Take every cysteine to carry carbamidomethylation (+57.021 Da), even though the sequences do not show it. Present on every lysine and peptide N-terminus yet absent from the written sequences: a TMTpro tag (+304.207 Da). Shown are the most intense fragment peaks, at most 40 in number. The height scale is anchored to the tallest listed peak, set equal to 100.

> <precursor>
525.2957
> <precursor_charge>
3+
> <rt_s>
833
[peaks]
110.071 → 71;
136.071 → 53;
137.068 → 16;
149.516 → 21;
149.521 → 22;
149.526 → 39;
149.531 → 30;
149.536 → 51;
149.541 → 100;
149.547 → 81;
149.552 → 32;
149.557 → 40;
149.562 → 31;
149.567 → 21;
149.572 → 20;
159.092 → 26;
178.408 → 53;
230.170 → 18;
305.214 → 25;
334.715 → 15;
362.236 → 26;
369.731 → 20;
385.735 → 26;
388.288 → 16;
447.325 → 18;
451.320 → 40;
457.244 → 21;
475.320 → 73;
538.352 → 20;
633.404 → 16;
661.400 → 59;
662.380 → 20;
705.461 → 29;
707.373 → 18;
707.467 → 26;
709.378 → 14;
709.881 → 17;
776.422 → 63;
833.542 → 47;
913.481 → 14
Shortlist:
- GIWHND[Dehydrated]NK	0.90
Modifications: dehydration on D6
Calculated monoisotopic mass: 1572.8658 Da
Explained intensity: 35%
Bond coverage: 6 of 7
Stretches of unproven order: D6-N7
Ion assignments:
110.071	Imm-H
159.092	Imm-W
305.214	tag ion
362.236	b1
447.325	a2
451.320	y1
457.244	y5^2+
475.320	b2
633.404	a3
661.400	b3
662.380	y3
776.422	y4
913.481	y5

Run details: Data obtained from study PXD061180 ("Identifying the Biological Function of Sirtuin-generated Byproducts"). The origin of the sample is Homo sapiens. Recorded for this sample: strain: HCT116; material: cell lysate; extract: soluble fraction after 48-58 °C heat gradient; multiplexed treatments: water control, O-acetyl-ADP-ribose, ADP-ribose, nicotinamide, NAD, AMP (1 mM each). Protein cleavage by trypsin. Instrument: Orbitrap Fusion Lumos, HCD.